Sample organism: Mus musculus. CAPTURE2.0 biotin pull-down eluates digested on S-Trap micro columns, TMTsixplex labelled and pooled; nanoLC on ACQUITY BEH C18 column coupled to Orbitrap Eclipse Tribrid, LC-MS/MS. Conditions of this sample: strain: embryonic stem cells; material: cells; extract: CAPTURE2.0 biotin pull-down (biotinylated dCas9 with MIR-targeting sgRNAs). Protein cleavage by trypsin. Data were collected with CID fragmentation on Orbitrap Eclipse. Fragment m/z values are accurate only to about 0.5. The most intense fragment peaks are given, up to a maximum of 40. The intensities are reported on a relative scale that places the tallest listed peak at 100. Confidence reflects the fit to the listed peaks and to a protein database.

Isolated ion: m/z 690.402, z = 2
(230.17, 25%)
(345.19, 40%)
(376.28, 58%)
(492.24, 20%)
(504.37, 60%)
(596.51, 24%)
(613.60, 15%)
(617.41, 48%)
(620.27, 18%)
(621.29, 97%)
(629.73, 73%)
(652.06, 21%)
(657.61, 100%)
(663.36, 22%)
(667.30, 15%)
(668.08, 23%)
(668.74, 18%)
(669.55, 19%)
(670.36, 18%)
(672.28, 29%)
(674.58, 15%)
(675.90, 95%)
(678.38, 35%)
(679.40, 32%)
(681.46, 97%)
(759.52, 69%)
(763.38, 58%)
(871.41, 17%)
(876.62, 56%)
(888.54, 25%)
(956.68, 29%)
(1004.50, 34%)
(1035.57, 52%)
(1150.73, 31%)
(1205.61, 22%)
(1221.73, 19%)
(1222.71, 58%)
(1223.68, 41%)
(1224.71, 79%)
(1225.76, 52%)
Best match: [TMT6plex]-DFEAALQK[TMT6plex]
ID confidence: near certain
Next best: none found
Modified residues: a TMT 6/10/11-plex tag on the N-terminus and a TMT 6/10/11-plex tag on K8 | Intensity explained: 41% | Cleavages seen: 6 of 7 | Protein: ATPase family AAA domain-containing protein 2 (Atad2, Q8CDM1) | Protein positions: 333-340 | Species: Mus musculus | Order not fixed by the main ion series: none
Peak assignments:
681.46,p-H2O++
621.29,b3+
759.52,y5+
504.37,y2+
376.28,y1+
763.38,b5+
1035.57,y7+
617.41,y3+
345.19,b1+
1004.50,b7+
888.54,y6+
492.24,b2+
871.41,y6-NH3+